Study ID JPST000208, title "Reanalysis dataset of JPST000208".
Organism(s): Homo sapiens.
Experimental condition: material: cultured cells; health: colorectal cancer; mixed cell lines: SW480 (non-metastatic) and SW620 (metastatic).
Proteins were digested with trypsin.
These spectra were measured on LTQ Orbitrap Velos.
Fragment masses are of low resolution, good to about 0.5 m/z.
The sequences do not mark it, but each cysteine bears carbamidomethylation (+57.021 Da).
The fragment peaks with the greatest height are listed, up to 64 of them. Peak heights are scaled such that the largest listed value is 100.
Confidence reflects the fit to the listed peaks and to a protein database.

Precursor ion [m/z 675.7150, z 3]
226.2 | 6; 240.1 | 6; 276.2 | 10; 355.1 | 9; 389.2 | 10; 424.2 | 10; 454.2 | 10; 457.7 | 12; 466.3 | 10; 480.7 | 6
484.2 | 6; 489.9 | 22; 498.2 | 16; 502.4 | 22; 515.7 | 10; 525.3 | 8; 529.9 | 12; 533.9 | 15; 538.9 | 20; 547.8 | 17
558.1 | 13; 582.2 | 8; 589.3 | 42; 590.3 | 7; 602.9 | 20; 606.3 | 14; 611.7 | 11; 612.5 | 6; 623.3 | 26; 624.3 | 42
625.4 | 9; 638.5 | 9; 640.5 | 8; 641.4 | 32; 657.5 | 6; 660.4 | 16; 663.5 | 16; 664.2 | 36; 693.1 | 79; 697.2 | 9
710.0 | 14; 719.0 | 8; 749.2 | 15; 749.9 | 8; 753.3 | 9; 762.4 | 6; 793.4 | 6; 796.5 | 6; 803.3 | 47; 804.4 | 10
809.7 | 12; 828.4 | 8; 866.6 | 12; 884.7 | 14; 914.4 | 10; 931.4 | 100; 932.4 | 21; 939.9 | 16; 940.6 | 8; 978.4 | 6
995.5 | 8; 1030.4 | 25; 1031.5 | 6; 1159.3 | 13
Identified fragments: y2 +EK 276.2 | y3 +L 389.2 | y4 +L 502.4 | y5 +S 589.3 | y7 +DV 803.3 | y8 +Q 931.4 | y8++ 466.3 | y9 +V 1030.4 | y9++ 515.7 | y12++ +PQE 693.1 | y13++ +L 749.2 | y14++ +S 793.4 | y15++ +A 828.4 | b6 641.4 | b9 +PQE 995.5 | b9++ 498.2 | b10++ +V 547.8 | b11++ +Q 611.7 | b13++ +DV 719.0 | b14++ +S 762.4 | y4-H2O 484.2 | y8-NH3 914.4 | b2-NH3 240.1 | b4-NH3 424.2 | b6-H2O 623.3 | b6-NH3 624.3 | b9-NH3 978.4 | b10-H2O++ 538.9 | b11-H2O++ 602.9 | b12-H2O++ 660.4 | b13-H2O++ 710.0 | b14-H2O++ 753.3 | b8 or b16-H2O++ 866.6 | b17++ or y17-H2O++ 939.9 | y5 13C 590.3 | b6-NH3 13C 625.4 | y7 13C 804.4 | y8 13C 932.4 | y9 13C 1031.5
Sequence: QKIASLPQEVQDVSLLEK
Reliability: very strong, 99%
Error: +3.8 ppm | Share of listed intensity explained: 72% | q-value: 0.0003 | Protein match: Regulation of nuclear pre-mRNA domain-containing protein 1B (RPRD1B, Q9NQG5) | Residues: 199-216 | Organism: Homo sapiens | Residues the ladder does not order: Q1-I3, P7-E9, D12-V13, E17-K18